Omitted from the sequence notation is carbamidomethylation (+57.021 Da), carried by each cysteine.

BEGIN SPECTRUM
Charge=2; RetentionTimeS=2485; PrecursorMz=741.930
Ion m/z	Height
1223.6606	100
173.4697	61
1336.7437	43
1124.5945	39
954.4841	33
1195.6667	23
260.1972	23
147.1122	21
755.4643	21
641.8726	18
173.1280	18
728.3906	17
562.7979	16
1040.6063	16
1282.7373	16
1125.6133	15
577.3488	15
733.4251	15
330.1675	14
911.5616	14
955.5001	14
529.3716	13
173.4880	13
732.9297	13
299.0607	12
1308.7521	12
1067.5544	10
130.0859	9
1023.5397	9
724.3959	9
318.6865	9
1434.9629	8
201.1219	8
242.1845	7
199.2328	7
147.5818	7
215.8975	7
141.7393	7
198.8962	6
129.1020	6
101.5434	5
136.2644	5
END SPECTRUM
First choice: SLEIERPEIGVLK
Estimated confidence: confident
Modified residues: none; Matched intensity: 74%; Protein match: Aldose reductase YakC (yak3, B6JUU4); Protein's organism: Schizosaccharomyces japonicus; Observed mass: 1481.845 Da; Order not shown by the fragments: S1-L2, P7-E8
Labelled peaks: y1-H2O 129.1020 | y1-NH3 130.0859 | y1 147.1122 | a2 173.1280 | b2 201.1219 | y2-H2O 242.1845 | y2 260.1972 | b3 330.1675 | y5 529.3716 | b10(2+) 562.7979 | y10(2+) 577.3488 | y11(2+) 641.8726 | b6 728.3906 | precursor-H2O(2+) 732.9297 | precursor-NH3(2+) 733.4251 | y7 755.4643 | y8 911.5616 | b8 954.4841 | y9 1040.6063 | b9 1067.5544 | b10 1124.5945 | a11 1195.6667 | b11 1223.6606 | y11 1282.7373 | a12 1308.7521 | b12 1336.7437

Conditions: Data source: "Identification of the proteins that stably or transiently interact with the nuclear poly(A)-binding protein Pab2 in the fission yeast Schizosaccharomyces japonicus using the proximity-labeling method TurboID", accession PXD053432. Sample organism: Schizosaccharomyces japonicus. Sample conditions: material: vegetative cells; genotype: parental strain (untagged); treatment: no bait (parental control); extract: streptavidin enrichment of biotinylated proteins. Cleavage enzyme: trypsin. The fragmentation method was HCD, and the measurements were made on Orbitrap Fusion.